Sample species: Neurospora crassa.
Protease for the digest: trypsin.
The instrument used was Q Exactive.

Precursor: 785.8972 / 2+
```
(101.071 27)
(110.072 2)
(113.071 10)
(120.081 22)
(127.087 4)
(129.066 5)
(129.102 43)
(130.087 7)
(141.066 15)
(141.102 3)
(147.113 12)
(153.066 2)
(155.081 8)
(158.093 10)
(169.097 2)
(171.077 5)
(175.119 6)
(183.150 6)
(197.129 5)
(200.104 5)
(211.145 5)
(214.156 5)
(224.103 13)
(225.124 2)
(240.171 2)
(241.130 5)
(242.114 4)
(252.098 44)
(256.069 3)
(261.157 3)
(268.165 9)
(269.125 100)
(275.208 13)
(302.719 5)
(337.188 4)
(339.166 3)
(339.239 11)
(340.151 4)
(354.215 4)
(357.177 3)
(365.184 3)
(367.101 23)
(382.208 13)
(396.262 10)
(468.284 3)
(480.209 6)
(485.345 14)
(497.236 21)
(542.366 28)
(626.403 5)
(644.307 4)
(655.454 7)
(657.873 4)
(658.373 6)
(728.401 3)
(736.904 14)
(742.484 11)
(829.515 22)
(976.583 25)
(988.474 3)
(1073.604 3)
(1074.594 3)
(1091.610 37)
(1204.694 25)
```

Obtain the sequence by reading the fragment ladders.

A neutral mass of 1569.780 Da follows from the precursor at m/z 785.8972 with charge 2+.

y ladder as read from the C-terminus, with water plus a proton (19.018) as the base:
y1 147.113: +128.095 = K
y2 275.208: +128.095 = K
y4 485.345: +210.137 = possibly L/I + P
y5 542.366: +57.021 = G
y6 655.454: +113.088 = L/I
y7 742.484: +87.030 = S
y8 829.515: +87.031 = S
y9 976.583: +147.068 = F
y10 1091.610: +115.027 = D
y11 1204.694: +113.084 = L/I
The gap from the last y ion to the whole peptide (MH+) is 366.09, which corresponds to an open gap

Combined: {366.09}LDFSSLG{210.137}KK. These steps give only the mass of each gap. Any L could be I.

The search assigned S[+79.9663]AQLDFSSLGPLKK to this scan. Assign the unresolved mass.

S[+79.9663]AQ accounts for the 366.09 gap (calc. 366.094).
PL accounts for the 210.137 gap (calc. 210.137).
Peptide mass: 1569.780 Da (calculated).

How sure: 99%
Peak identities:
* 101.071 = immonium Q
* 120.081 = immonium F
* 127.087 = internal GP-CO
* 129.102 = y1-H2O
* 130.087 = y1-NH3
* 141.066 = b2-H3PO4
* 147.113 = y1
* 155.081 = internal GP
* 183.150 = internal PL-CO
* 200.104 = internal AQ
* 211.145 = internal PL
* 268.165 = internal LGP
* 269.125 = b3-H3PO4
* 275.208 = y2
* 339.239 = internal PLK
* 357.177 = internal QLD
* 367.101 = b3
* 382.208 = b4-H3PO4
* 396.262 = internal GPLK
* 485.345 = y4
* 497.236 = b5-H3PO4
* 542.366 = y5
* 644.307 = b6-H3PO4
* 655.454 = y6
* 657.873 = y12-H2O²⁺
* 658.373 = y12-NH3²⁺
* 736.904 = p-H3PO4²⁺
* 742.484 = y7
* 829.515 = y8
* 976.583 = y9
* 988.474 = b10-H3PO4
* 1073.604 = y10-H2O
* 1091.610 = y10
* 1204.694 = y11